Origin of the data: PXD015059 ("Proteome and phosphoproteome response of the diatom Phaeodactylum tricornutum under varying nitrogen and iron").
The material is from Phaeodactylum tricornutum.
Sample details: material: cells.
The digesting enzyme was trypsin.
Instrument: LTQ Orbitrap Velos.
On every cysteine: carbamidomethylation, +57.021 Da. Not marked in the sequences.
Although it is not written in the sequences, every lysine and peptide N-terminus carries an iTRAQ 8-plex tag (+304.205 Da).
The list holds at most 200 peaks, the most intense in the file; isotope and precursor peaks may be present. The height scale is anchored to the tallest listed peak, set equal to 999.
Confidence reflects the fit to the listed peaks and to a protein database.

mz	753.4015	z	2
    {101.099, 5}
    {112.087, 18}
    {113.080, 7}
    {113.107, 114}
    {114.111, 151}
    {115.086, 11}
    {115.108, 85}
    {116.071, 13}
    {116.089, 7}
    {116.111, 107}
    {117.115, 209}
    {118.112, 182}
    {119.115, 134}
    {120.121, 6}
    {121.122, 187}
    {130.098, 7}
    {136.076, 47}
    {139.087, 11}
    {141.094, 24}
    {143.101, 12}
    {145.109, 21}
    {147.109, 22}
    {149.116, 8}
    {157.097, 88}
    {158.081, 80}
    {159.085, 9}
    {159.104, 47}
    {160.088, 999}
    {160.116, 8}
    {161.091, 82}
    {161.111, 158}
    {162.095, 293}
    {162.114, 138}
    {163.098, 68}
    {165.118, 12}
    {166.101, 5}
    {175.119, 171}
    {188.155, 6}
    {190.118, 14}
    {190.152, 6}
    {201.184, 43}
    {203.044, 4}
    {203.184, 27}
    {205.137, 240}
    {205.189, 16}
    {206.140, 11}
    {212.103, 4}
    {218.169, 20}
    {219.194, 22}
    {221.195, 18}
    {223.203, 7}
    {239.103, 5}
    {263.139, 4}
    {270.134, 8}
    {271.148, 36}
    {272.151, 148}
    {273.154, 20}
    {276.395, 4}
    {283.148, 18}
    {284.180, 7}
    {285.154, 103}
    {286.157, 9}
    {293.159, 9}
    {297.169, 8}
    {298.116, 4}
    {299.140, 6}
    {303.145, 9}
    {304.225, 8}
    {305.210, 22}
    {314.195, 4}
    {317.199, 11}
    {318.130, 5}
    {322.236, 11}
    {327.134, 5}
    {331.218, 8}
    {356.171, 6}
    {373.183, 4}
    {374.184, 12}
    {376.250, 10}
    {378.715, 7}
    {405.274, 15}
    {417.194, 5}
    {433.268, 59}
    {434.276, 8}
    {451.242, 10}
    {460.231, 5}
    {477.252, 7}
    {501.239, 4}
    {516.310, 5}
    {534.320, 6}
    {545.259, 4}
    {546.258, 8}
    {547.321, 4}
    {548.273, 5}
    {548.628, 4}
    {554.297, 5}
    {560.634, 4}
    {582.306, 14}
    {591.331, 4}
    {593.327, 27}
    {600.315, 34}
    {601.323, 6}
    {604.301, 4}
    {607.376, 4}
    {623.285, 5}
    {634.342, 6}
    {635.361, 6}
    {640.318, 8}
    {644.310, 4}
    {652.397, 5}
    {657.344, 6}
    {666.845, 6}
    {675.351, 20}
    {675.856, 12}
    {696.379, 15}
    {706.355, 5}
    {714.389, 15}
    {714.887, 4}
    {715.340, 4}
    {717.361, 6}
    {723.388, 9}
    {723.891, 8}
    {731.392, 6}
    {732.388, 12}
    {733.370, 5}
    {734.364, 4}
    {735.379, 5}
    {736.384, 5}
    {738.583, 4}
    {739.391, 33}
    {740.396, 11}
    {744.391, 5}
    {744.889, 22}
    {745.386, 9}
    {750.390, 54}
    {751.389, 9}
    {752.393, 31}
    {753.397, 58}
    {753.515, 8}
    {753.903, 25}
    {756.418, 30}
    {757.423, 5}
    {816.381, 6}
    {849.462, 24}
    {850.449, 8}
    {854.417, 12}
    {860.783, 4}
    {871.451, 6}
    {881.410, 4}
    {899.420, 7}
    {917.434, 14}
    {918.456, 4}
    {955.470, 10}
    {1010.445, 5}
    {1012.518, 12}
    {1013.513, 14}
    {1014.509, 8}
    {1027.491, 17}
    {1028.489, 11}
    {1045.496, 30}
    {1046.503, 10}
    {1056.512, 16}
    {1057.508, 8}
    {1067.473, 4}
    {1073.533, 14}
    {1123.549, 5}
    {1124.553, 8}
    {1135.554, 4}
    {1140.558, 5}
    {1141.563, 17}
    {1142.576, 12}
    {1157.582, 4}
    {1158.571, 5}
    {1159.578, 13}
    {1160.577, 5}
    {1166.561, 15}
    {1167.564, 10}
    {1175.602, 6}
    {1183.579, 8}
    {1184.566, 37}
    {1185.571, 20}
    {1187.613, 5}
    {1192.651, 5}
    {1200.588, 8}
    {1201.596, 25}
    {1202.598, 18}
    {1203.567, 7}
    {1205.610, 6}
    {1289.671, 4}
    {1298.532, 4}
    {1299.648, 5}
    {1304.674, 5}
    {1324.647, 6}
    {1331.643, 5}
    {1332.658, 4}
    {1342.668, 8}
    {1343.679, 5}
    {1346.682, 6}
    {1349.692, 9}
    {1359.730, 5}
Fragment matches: 175.119 -> y1 +R | 331.218 -> y2 +R | 657.344 -> y4 +YY | 756.418 -> y5 +V | 378.715 -> y5++ | 871.451 -> y6 +D | 1073.533 -> y8 +TT | 433.268 -> b1 +Q | 534.320 -> b2 +T | 635.361 -> b3 +T | 750.390 -> b4 +D | 849.462 -> b5 +V | 1012.518 -> b6 +Y | 1175.602 -> b7 +Y | 314.195 -> y2-NH3 | 477.252 -> y3-NH3 | 640.318 -> y4-NH3 | 739.391 -> y5-NH3 | 854.417 -> y6-NH3 | 955.470 -> y7-NH3 | 1056.512 -> y8-NH3 | 516.310 -> b2-H2O | 732.388 -> b4-H2O | 733.370 -> b4-NH3 | 1157.582 -> b7-H2O | 1158.571 -> b7-NH3 | 405.274 -> a1 | 607.376 -> a3 | 744.391 -> parent-H2O++ | 744.889 -> parent-NH3++ | 753.397 -> parent++ | 112.087 -> imm R-NH3 | 136.076 -> imm Y | 305.210 -> whole tag | 113.107 -> reporter | 114.111 -> reporter | 115.108 -> reporter | 116.111 -> reporter | 117.115 -> reporter | 118.112 -> reporter | 119.115 -> reporter | 120.121 -> reporter | 121.122 -> reporter | 740.396 -> y5-NH3 M+1 | 745.386 -> parent-NH3++ M+1 | 751.389 -> b4 M+1 | 753.903 -> parent++ M+1 | 757.423 -> y5 M+1 | 1013.513 -> b6 M+1 | 1014.509 -> b6 M+2 | 1057.508 -> y8-NH3 M+1
Plausible peptides:
#1 QTTDVYYRR: very strong, 99%
Modifications: only the fixed ones; Molecular formula: C59[13C]7H104N19[15N]O20; Mass error: -3.7 ppm; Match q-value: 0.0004; Source protein: Ribosomal eL28/Mak16 domain-containing protein (PTTT1_LOCUS44588, A0A8J9SD54); Protein's organism: Phaeodactylum tricornutum; Observed mass: 1504.788 Da